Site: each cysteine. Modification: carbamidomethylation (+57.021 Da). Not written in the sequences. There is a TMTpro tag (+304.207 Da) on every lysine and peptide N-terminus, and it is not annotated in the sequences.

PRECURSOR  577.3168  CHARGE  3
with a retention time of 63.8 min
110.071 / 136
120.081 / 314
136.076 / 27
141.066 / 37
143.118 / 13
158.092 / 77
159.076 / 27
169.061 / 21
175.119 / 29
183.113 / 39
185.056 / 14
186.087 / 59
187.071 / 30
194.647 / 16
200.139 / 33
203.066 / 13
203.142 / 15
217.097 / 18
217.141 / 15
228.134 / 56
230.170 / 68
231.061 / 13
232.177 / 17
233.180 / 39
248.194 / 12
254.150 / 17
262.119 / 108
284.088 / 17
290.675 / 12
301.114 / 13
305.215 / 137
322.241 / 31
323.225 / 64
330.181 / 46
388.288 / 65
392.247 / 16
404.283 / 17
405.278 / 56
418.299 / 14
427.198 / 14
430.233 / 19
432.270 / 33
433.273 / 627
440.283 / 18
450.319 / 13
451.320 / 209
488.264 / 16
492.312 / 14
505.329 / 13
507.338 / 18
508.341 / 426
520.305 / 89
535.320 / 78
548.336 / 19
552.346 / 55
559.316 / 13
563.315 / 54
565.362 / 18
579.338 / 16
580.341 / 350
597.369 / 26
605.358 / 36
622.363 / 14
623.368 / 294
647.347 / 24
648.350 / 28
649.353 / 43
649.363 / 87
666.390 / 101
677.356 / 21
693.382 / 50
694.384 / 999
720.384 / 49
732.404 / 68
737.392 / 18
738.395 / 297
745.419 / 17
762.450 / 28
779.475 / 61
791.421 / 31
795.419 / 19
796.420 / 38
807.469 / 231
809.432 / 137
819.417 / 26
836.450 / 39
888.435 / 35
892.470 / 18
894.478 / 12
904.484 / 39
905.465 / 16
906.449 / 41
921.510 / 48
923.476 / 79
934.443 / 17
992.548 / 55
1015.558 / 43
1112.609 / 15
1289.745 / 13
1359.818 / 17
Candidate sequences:
- QFNINADDGK [99%]
Chemical formula: C63[13C]14H122N16[15N]4O24
Precursor error: -0.4 ppm
Intensity explained: 73%
Cleavages seen: 9 of 9
Observed mass: 1728.929 Da
Residues the ladder does not order: none
Peak annotations: imm(F) = 120.081; NA-CO internal = 158.092; AD-CO internal = 159.076; NA internal = 186.087; AD internal = 187.071; NI-CO internal = 200.139; DD-CO internal = 203.066; NI internal = 228.134; DD internal = 231.061; FN internal = 262.119; NAD internal = 301.114; cleaved tag = 305.215; a1 = 405.278; b1 = 433.273; y1 = 451.320; y2 = 508.341; a2 = 552.346; b2-NH3 = 563.315; b2 = 580.341; y3-H2O = 605.358; y3 = 623.368; a3 = 666.390; b3-NH3 = 677.356; b3 = 694.384; y4-H2O = 720.384; y4 = 738.395; a4 = 779.475; y5-H2O = 791.421; b4 = 807.469; y5 = 809.432; b5-NH3 = 904.484; y6-H2O = 905.465; y6-NH3 = 906.449; b5 = 921.510; y6 = 923.476; b6 = 992.548

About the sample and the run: Sample source (organism): Rattus norvegicus. The proteins underwent trypsin digestion. Measurements were performed with Q Exactive HF as the instrument.